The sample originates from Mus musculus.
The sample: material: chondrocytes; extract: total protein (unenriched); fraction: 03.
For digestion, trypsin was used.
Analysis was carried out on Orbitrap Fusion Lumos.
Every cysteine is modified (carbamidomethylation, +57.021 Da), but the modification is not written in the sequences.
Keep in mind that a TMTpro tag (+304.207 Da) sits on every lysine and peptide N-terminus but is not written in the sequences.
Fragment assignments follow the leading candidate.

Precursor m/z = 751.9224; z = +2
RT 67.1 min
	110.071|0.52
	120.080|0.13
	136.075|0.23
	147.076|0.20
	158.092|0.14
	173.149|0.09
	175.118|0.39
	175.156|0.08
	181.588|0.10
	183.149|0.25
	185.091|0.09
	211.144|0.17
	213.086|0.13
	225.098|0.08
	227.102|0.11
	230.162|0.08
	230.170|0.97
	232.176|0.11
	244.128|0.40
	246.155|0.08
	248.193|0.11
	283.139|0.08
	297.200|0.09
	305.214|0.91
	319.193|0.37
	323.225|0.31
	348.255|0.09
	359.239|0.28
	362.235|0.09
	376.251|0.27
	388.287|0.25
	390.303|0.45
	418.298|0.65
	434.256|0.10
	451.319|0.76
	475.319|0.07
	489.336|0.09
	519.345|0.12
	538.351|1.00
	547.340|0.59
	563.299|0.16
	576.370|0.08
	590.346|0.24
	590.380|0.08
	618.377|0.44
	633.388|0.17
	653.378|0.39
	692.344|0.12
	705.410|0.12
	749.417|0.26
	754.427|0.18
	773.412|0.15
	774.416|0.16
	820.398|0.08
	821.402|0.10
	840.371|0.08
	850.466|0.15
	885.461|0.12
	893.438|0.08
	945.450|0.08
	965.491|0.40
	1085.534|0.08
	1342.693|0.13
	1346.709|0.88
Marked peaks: 451.32 y1, 538.35 y2, 653.38 y3, 754.43 y4, 885.46 y5, 418.30 b1, 547.34 b2, 618.38 b3, 749.42 b4, 850.47 b5, 965.49 b6, 390.30 a1, 519.35 a2, 590.38 a3, 305.21 cleaved tag
Best candidate: LEAMTN[Deamidated]SK (99%)
Molecular formula: C52[13C]14H113N11[15N]4O21S
Monoisotopic mass: 1501.8307 Da
Mass error: -0.3 ppm
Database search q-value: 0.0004
Taxon: Mus musculus